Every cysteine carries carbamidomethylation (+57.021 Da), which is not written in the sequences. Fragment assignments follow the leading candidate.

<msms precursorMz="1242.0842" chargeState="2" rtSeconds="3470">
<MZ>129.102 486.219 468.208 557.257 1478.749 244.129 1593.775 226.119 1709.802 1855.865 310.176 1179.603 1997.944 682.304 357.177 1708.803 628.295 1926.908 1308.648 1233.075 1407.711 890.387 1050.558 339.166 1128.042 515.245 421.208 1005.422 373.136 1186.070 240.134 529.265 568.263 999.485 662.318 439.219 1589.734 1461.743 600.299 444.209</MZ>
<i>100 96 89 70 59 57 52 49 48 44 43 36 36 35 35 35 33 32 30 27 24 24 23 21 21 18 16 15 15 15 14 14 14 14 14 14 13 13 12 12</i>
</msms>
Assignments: 310.18 = y2, 439.22 = y3, 568.26 = y4, 682.30 = y5, 1050.56 = y8, 1179.60 = y9, 1308.65 = y10, 1407.71 = y11, 1478.75 = y12, 1593.78 = y13, 1708.80 = y14, 1855.87 = y15, 1926.91 = y16, 1997.94 = y17, 999.49 = y17++, 1128.04 = y19++, 357.18 = b3, 486.22 = b4, 557.26 = b5, 628.30 = b6, 890.39 = b8, 1005.42 = b9, 129.10 = y1-H2O, 421.21 = y3-H2O, 339.17 = b3-H2O, 468.21 = b4-H2O, 529.27 = a5, 600.30 = a6, 1233.08 = precursor-H2O++, 244.13 = int. DK, 373.14 = int. NEE, 444.21 = int. DKEA, 1709.80 = y14 M+1
Putative peptide: (ac)-ADKEAAFDDAVEERVINEEYK
Estimated probability: 0.99
Other contenders: none found
Calculated mass: 2482.1500 Da
Matched intensity: 90%
From protein: Histone-binding protein RBBP4 (RBBP4, Q09028)
Measured neutral mass: 2482.154 Da
Residues whose order the peaks leave open: A1-D2, R14-I16, Y20-K21

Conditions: Species sampled: Homo sapiens. Sample conditions: clinical group: histologically normal; time: fetal; material: ovary; extract: basic reversed-phase peptide fractionation; method: basic reversed-phase fractionation, LTQ Orbitrap Elite; fraction: 11. Digestion: trypsin. Note that fragmentation was by HCD.